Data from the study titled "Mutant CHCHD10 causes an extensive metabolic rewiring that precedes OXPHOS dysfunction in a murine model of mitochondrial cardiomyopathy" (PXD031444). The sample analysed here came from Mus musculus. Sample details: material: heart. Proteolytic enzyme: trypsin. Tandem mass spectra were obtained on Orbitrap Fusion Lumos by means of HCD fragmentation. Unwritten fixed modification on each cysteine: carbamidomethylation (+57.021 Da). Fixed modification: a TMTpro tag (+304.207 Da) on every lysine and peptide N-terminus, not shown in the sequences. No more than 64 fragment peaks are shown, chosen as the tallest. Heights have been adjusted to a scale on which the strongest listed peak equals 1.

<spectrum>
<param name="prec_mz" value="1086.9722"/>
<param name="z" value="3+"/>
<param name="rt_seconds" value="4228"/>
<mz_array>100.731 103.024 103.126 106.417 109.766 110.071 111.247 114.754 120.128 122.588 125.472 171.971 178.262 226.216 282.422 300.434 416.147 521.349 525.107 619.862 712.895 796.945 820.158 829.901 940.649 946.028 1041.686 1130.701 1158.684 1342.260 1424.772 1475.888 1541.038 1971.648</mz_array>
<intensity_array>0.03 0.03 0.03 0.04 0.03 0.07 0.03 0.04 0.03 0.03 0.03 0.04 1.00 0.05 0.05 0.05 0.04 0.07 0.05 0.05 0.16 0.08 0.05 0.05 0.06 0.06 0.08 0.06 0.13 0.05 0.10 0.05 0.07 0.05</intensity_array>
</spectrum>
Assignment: RLEAELAAHEPAIQGVLDTGKK
Reliability: highly likely
Formula: C126[13C]21H247N33[15N]6O42
Calculated mass: 3257.8917 Da
Mass error: +0.9 ppm
Share of listed intensity explained: 29%
Backbone bonds with an ion: 6 of 21
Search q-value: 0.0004
Protein match: Spectrin alpha chain, non-erythrocytic 1 (Sptan1, P16546)
Precursor neutral mass: 3257.895 Da
Order not shown by the fragments: R1-A8, H9-E10, P11-A12, I13-G15, V16-D18, G20-K22
Identified fragments: b10(2+) = 712.895; b8 = 1158.684; b10 = 1424.772; b12(2+) = 796.945; y4 = 1041.686; y4(2+) = 521.349; imm(H) = 110.071; y3 = 940.649; b15(2+) = 946.028